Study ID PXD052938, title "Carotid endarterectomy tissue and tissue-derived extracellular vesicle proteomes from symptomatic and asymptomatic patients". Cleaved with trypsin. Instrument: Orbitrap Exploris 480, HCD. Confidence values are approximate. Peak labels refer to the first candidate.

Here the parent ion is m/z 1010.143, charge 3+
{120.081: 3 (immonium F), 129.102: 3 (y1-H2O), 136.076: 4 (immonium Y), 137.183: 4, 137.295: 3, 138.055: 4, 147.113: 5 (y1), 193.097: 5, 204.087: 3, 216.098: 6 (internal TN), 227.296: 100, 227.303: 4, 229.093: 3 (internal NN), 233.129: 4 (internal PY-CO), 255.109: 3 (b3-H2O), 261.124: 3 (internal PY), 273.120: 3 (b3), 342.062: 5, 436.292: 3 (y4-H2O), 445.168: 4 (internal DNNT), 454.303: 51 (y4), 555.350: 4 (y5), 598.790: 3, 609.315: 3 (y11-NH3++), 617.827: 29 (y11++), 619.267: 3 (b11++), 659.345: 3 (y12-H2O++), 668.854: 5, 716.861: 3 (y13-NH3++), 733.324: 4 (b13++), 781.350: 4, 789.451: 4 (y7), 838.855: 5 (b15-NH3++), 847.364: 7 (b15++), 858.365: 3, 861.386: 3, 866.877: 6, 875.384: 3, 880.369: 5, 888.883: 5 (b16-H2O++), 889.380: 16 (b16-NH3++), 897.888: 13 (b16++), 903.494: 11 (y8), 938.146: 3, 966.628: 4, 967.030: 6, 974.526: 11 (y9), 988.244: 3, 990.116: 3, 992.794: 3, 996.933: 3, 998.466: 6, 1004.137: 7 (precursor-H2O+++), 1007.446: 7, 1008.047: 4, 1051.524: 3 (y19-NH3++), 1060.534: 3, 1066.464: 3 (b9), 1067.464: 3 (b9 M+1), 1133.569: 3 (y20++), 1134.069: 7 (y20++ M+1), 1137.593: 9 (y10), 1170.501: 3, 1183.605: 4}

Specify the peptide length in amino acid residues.
Its length is 27 residues.

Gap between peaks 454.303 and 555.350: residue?
The match is threonine (T): gap 101.047, residue mass 101.048.

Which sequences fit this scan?
GTNEDM(ox)VFRGNIDNNTPYANSFTPPIK (secure, 99%)

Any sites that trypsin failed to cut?
1, C-terminal to R9.

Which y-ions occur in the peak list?
y1, y4, y5, y7, y8, y9, y10, y11 and y20.

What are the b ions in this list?
b3, b9, b11, b13, b15 and b16.